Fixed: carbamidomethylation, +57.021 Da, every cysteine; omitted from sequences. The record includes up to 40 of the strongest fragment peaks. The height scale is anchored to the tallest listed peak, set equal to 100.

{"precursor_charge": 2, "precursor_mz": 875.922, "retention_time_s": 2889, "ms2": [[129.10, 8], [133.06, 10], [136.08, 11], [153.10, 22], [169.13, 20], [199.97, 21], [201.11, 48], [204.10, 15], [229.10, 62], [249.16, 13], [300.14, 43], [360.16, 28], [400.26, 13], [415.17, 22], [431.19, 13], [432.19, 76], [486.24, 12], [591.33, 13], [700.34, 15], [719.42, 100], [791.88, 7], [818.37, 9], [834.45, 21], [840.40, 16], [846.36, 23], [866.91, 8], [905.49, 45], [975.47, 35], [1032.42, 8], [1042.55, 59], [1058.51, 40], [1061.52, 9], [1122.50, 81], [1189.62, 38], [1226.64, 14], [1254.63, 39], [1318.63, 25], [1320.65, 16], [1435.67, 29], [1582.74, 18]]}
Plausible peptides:
#1 APFDMFHADYRPGVK - 99%
Molecular formula: C81H115N21O21S
Backbone bonds with an ion: 10 of 14
Protein match: Chaperone protein HtpG (htpG, A0AAE6M825)
Precursor neutral mass: 1749.829 Da
Interpreted peaks:
m/z 129.10: y1-H2O
m/z 136.08: Y immonium
m/z 360.16: internal PFD
m/z 400.26: y4
m/z 431.19: b4
m/z 719.42: y6
m/z 791.88: y13 2+
m/z 818.37: a7
m/z 834.45: y7
m/z 840.40: y14 2+
m/z 846.36: b7
m/z 866.91: precursor-H2O 2+
m/z 905.49: y8
m/z 1032.42: b9
m/z 1042.55: y9
m/z 1189.62: y10
m/z 1320.65: y11
m/z 1435.67: y12
m/z 1582.74: y13

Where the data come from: Sample details: organism: Treponema phagedenis; material: cell pellet. Digested with trypsin. Mass spectrometer: Q Exactive.